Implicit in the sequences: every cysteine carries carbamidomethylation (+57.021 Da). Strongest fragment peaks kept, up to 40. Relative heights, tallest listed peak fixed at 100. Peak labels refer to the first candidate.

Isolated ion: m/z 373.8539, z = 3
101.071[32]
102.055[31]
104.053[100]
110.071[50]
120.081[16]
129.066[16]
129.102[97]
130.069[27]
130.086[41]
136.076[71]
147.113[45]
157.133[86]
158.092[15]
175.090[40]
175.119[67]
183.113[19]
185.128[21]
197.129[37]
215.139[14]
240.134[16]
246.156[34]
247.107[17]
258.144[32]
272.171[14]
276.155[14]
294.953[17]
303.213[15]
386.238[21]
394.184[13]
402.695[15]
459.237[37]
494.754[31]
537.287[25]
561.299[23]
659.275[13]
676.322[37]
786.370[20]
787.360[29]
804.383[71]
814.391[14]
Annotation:
147.113,y1
276.155,y2
561.299,y4
676.322,y5
804.383,y6
402.695,y6++
459.237,y7++
494.754,y8++
129.102,y1-H2O
130.086,y1-NH3
258.144,y2-H2O
130.069,y2-NH3++
786.370,y6-H2O
787.360,y6-NH3
394.184,y6-NH3++
175.090,a2
157.133,internal-AL-CO
185.128,internal-AL
101.071,imm(Q)
102.055,imm(E)
104.053,imm(M)
Potential peptides:
  MALQDREEK	near certain
Calculated mass: 1118.5390 Da; Error: +0.8 ppm; Intensity explained: 63%; Bonds covered: 7 of 8; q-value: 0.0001; Taxon: Homo sapiens

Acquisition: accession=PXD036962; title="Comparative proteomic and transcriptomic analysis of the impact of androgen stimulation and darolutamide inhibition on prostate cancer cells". Organism: Homo sapiens. Sample details: strain: VCaP; material: prostate cancer cell line. The protease used was trypsin. Tandem mass spectra were obtained on Q Exactive Plus by means of HCD fragmentation.